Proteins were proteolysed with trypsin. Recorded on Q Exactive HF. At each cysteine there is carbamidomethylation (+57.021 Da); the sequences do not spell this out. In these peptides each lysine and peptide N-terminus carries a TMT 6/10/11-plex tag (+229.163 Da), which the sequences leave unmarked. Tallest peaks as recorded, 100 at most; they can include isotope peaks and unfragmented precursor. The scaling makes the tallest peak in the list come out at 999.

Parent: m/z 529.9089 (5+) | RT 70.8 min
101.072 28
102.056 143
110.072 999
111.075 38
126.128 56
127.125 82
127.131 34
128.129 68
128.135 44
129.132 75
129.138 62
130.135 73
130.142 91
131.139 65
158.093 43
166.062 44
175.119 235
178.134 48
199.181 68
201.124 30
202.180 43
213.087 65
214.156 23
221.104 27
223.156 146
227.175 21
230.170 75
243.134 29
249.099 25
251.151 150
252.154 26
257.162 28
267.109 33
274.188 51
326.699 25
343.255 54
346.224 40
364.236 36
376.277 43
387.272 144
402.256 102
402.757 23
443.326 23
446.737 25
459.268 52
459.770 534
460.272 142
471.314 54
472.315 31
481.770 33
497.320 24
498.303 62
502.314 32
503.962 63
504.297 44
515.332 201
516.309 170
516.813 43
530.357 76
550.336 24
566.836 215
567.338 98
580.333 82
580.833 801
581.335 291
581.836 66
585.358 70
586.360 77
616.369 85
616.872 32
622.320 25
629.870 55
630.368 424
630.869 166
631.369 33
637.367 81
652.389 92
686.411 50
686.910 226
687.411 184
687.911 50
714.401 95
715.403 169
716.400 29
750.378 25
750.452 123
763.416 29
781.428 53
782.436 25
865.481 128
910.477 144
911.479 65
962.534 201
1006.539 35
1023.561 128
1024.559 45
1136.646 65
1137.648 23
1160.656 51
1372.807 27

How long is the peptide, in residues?
18 residues.

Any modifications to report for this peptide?
No, nothing to report.

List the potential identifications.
{"TKDDLEVIHLIEEHQLVR": 0.99}

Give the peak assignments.
110.07 = immonium H; 580.83 = b6 2+; 459.77 = b4 2+; 630.37 = b7 2+; 581.34 = b6 2+ isotope; 175.12 = y1; 686.91 = b8 2+; 515.33 = y4; 687.41 = b8 2+ isotope; 516.31 = b5 2+; 630.87 = b7 2+ isotope; 251.15 = internal-IH; 223.16 = internal-IH-CO; 387.27 = y3; 910.48 = y7; 102.06 = immonium E; 460.27 = b4 2+ isotope; 1023.56 = y8; 402.26 = b3 2+; 652.39 = y5; 130.14 = reporter; 127.13 = reporter; 230.17 = cleaved tag; 129.13 = reporter; 130.14 = reporter; 199.18 = internal-LI-CO; 128.13 = reporter; 581.84 = b6 2+ 2nd isotope; 131.14 = reporter; 1136.65 = y9; 911.48 = y7 isotope; 503.96 = b9 3+; 498.30 = y4-NH3; 129.14 = reporter; 126.13 = reporter; 781.43 = y6; 274.19 = y2; 1160.66 = b6; 687.91 = b8 2+ 2nd isotope; 1024.56 = y8 isotope; 504.30 = b9 3+ isotope; 128.14 = reporter; 516.81 = b5 2+ isotope; 158.09 = y1-NH3; 111.08 = immonium H isotope; 364.24 = internal-IHL; 1006.54 = y8-NH3; 127.13 = reporter; 267.11 = internal-EH; 631.37 = b7 2+ 2nd isotope; 243.13 = internal-LE; 763.42 = y6-H2O; 257.16 = y2-NH3; 101.07 = immonium Q; 1372.81 = b8; 252.15 = internal-IH isotope; 249.10 = internal-EH-H2O; 782.44 = y6 isotope; 446.74 = y7-H2O 2+; 326.70 = y5 2+; 497.32 = y4-H2O; 402.76 = b3 2+ isotope; 1137.65 = y9 isotope; 227.18 = internal-LI

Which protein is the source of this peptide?
RNA-binding protein Ro60 (RO60, O08848), residues 238 to 255.

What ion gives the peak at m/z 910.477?
What appears at m/z 910.477 is y7, namely the last 7 residues (EEHQLVR), charge 1+.

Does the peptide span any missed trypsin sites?
n = 1; after K2.